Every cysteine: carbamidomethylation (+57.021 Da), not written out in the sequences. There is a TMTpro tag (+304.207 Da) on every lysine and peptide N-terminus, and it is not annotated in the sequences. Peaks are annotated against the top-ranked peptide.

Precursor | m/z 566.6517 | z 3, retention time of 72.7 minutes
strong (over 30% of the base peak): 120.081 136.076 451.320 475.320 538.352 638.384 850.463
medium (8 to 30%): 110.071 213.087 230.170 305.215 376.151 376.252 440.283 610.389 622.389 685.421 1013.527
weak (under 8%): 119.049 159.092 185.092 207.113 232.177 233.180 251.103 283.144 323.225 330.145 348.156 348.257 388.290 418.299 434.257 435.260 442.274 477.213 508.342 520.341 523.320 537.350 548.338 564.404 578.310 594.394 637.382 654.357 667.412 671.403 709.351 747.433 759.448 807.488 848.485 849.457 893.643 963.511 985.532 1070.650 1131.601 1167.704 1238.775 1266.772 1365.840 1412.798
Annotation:
451.32,y1 +K
538.35,y2 +S
685.42,y3 +F
848.49,y4 +Y
963.51,y5 +D
376.25,b1 +A
475.32,b2 +V
638.38,b3 +Y
850.46,b5 +PD
1013.53,b6 +Y
520.34,y2-H2O
667.41,y3-H2O
348.26,a1
610.39,a3
985.53,a6
185.09,PD-CO internal
213.09,PD internal
376.15,YPD internal
120.08,F immonium
136.08,Y immonium
305.22,whole tag
Peptide call: AVYPDYFSK 0.99
Modifications: only the fixed ones
Molecular formula: C69[13C]14H122N12[15N]4O21
Calculated monoisotopic mass: 1696.9322 Da
Precursor error: +0.7 ppm
Intensity explained: 77%
Cleavages seen: 8 of 8
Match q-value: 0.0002
From protein: NADH dehydrogenase [ubiquinone] 1 beta subcomplex subunit 9 (Ndufb9, B5DER0)
Location: 113-121
Stretches of unproven order: none

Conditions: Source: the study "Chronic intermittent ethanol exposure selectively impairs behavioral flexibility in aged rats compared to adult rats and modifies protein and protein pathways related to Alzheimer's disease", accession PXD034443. The sample was obtained from Rattus norvegicus. Sample details: material: hippocampus; time: young adult (8 weeks old at start); tmt mix: ethanol gavage and water gavage rats; fraction: 11. Digestion of the proteins employed trypsin. Measured on Q Exactive HF.